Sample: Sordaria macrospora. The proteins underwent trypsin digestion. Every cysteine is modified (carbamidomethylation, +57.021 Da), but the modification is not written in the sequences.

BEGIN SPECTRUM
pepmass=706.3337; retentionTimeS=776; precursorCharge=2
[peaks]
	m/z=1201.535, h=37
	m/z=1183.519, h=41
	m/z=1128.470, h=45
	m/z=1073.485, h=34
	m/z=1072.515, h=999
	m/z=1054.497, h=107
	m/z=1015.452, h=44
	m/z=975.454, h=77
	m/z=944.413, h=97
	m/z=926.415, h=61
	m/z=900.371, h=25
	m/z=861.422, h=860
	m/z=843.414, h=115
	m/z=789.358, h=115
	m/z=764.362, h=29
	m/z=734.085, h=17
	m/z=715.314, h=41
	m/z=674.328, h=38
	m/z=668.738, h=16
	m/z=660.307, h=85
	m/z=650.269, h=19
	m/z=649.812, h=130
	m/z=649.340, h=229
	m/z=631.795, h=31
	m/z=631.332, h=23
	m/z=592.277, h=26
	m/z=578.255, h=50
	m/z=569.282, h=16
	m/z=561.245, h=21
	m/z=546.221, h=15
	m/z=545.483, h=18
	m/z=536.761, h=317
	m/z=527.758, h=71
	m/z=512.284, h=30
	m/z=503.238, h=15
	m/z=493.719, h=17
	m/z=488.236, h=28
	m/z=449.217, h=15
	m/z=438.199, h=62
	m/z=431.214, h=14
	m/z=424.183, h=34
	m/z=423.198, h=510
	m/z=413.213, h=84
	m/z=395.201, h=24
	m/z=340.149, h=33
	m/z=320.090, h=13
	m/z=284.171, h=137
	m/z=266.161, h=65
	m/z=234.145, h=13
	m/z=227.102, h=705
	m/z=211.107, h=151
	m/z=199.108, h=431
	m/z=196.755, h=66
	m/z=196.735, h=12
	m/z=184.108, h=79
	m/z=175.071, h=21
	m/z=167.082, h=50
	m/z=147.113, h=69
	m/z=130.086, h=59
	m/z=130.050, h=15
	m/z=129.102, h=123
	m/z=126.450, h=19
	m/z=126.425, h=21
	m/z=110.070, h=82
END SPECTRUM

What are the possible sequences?
(ac)-APEPNPDHVEHK (almost certain, 99%)

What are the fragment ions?
y9 at 1072.515, y7 at 861.422, int PE at 227.102, int PE-CO at 199.108, y9++ at 536.761, y5 at 649.340, b2 at 211.107, y2 at 284.171, y11++ at 649.812, y1-H2O at 129.102, y7-H2O at 843.414, y9-H2O at 1054.497, int PNPDHV at 660.307, y3 at 413.213, Imm-H at 110.070, y8 at 975.454, y9-H2O++ at 527.758, y1 at 147.113, y2-H2O at 266.161, int PEPN at 438.199, y1-NH3 at 130.086, int PDHVE at 578.255, int PDHVEH at 715.314, int PNPD at 424.183, b3 at 340.149, y4 at 512.284, y6 at 764.362, y8++ at 488.236, y10-H2O++ at 592.277, y3-H2O at 395.201, y5-H2O at 631.332, int PDHV at 449.217, int HVEH at 503.238, y7++ at 431.214

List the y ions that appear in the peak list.
y1, y2, y3, y4, y5, y6, y7, y8, y9 and y11.

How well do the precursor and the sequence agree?
The m/z should be 706.3337 in theory, so the error is 0.0 ppm.